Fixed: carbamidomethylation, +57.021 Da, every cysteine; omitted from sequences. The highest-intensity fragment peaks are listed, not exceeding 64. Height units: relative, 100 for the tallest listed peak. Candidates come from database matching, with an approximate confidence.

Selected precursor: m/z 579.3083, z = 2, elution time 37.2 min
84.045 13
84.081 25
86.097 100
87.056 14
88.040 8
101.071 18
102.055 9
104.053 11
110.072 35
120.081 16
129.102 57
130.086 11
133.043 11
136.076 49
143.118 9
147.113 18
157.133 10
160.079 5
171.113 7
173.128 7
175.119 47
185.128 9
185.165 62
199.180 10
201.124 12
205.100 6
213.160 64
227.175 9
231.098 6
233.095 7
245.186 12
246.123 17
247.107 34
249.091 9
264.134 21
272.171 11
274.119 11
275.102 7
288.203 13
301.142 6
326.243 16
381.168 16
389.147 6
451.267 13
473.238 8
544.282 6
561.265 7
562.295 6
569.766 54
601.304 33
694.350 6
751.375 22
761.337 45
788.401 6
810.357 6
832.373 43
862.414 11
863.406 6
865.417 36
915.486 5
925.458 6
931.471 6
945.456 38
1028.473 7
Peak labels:
175.119,y1 +R
272.171,y2 +P
544.282,y5 +ASN
601.304,y6 +G
761.337,y7 +C
381.168,y7 2+
832.373,y8 +A
945.456,y9 +L
213.160,b2 +VI
326.243,b3 +L
264.134,y5-NH3 2+
185.165,a2
157.133,int LA-CO
185.128,int LA
199.180,int IL-CO
227.175,int IL
86.097,Imm-L/I
87.056,Imm-N
133.043,Imm-C(cam)
Top candidate: VILACGASNPR
Certainty: very strong
Alternatives: nothing close
Mods: only the fixed ones | Intensity explained: 47% | Cleavages seen: 7 of 10 | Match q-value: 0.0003 | Measured neutral mass: 1156.602 Da

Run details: For digestion, trypsin was used.